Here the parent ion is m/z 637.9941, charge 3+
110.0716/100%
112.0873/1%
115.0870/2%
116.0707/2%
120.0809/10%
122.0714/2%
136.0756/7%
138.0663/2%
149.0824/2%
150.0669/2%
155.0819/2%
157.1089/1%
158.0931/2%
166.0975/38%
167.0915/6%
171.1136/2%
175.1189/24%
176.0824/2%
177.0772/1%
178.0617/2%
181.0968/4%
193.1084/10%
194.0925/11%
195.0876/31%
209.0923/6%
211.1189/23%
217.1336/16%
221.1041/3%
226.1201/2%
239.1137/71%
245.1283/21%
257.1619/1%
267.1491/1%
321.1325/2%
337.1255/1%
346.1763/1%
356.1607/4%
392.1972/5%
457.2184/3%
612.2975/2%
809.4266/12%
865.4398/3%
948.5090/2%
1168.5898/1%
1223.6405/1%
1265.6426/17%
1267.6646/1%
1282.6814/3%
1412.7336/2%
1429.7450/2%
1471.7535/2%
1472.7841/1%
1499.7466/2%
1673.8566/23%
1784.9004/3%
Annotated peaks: 175.12 y1, 809.43 y6, 1282.68 y10, 1429.75 y11, 1673.86 y13, 239.11 b2, 157.11 y1-H2O, 158.09 y1-NH3, 257.16 y2-NH3, 948.51 y7-NH3, 1168.59 y9-NH3, 1265.64 y10-NH3, 221.10 b2-H2O, 612.30 b5-H2O, 211.12 a2, 155.08 PG internal, 217.13 PF-CO internal, 226.12 PQ internal, 245.13 PF internal, 346.18 TPF internal, 392.20 PFF internal, 110.07 imm(H), 112.09 imm(R-NH3), 120.08 imm(F), 136.08 imm(Y)
Interpretation: HTPFFPGYRPQFYVR (90%)
Elemental formula: C94H126N24O20; Calculated monoisotopic mass: 1910.9580 Da; Matched intensity: 70%; Bond coverage: 5 of 14; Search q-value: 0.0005; Protein: Elongation factor Tu (tuf, P33171); Position in protein: 330-344; Taxon: Synechococcus elongatus; Neutral mass: 1910.960 Da; Stretches of unproven order: H1-T2, P3-F4, P6-R9, P10-V14

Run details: The material is from Synechococcus elongatus PCC 7942 = FACHB-805. Sample details: strain: PCC 7942; material: cells; genotype: sucrose export strain (CscB-SPS); extract: streptavidin-enriched biotinylated proteins; comparison: NblS-APEX2 bait versus parent strain without fusion. Digestion enzyme: trypsin. What were the spectra measured on? Q Exactive. Fragments with a clear isotope pattern were recalculated as singly charged ions.